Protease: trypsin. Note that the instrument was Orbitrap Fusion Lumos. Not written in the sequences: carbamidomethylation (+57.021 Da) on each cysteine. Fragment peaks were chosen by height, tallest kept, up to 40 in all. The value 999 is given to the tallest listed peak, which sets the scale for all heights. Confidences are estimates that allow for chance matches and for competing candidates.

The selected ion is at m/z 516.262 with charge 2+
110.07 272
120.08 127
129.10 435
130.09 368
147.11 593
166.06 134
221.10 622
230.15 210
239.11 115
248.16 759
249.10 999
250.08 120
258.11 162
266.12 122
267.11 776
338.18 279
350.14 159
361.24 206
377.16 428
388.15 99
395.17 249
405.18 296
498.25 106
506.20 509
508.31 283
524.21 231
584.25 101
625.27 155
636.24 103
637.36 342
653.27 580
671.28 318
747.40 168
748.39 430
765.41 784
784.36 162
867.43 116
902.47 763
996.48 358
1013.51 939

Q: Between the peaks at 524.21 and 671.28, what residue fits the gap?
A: The separation is 147.07, consistent with phenylalanine (F) at residue mass 147.07.

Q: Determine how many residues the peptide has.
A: 8 residues long.

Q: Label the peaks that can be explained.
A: 110.07: imm H, 120.08: imm F, 129.10: y1-H2O, 130.09: y1-NH3, 147.11: y1, 230.15: y2-H2O, 239.11: a2, 248.16: y2, 249.10: b2-H2O, 258.11: internal QE, 266.12: internal HQ, 267.11: b2, 361.24: y3, 377.16: b3-H2O, 395.17: b3, 405.18: internal QEF, 506.20: b4-H2O, 508.31: y4, 524.21: b4, 637.36: y5, 653.27: b5-H2O, 671.28: b5, 747.40: y6-H2O, 748.39: y6-NH3, 765.41: y6, 784.36: b6, 902.47: y7

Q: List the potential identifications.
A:
1. EHQEFLTK - 99%

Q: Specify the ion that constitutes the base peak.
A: The ion b2-H2O gives the peak at m/z 249.10; it corresponds to the first 2 residues (EH), charge 1+ after loss of water.